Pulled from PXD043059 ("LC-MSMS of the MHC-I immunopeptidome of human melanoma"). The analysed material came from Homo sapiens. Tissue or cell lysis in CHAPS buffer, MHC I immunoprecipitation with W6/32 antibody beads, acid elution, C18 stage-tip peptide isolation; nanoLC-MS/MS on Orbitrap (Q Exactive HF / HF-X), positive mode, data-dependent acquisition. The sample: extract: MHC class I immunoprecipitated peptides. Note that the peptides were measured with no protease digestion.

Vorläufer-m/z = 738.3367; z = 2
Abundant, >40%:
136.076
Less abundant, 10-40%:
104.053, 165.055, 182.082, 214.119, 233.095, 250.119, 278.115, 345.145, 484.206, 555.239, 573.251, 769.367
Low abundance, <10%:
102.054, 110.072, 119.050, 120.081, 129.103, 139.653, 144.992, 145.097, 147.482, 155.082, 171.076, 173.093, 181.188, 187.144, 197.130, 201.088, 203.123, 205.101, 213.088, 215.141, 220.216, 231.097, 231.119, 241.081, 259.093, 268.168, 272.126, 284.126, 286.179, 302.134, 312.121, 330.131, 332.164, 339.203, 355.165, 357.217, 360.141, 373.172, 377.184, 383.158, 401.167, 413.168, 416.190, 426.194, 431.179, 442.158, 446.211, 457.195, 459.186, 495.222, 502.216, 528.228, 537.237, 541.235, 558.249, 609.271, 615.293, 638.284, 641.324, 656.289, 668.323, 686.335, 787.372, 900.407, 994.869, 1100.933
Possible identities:
1. ATEEAAITMVNYY [90%]
Theoretical neutral mass: 1474.6650 Da
Intensity explained: 82%
Precursor neutral mass: 1474.659 Da
Order taken from the database: A1-T2
Peaks accounted for: Imm-E (102.054), Imm-M (104.053), Imm-Y (136.076), a2 (145.097), b2-H2O (155.082), b2 (173.093), y1 (182.082), int(IT-CO) (187.144), int(IT-H2O) (197.130), int(EA) (201.088), int(TM-CO) (205.101), int(TE-H2O) (213.088), int(VN) (214.119), int(IT) (215.141), int(TE) (231.097), int(TM) (233.095), int(EE-H2O) (241.081), int(NY-CO) (250.119), int(EE) (259.093), int(EAA) (272.126), int(NY) (278.115), b3-H2O (284.126), b3 (302.134), int(EEA-H2O) (312.121), int(EEA) (330.131), int(TMV) (332.164), y2 (345.145), int(TEE) (360.141), int(VNY) (377.184), int(EEAA) (401.167), b4-H2O (413.168), b4 (431.179), y3-NH3 (442.158), y3 (459.186), b5-H2O (484.206), b5 (502.216), y4-NH3 (541.235), b6-H2O (555.239), y4 (558.249), b6 (573.251), b7-H2O (668.323), b7 (686.335), b8-H2O (769.367), b8 (787.372), b9-H2O (900.407)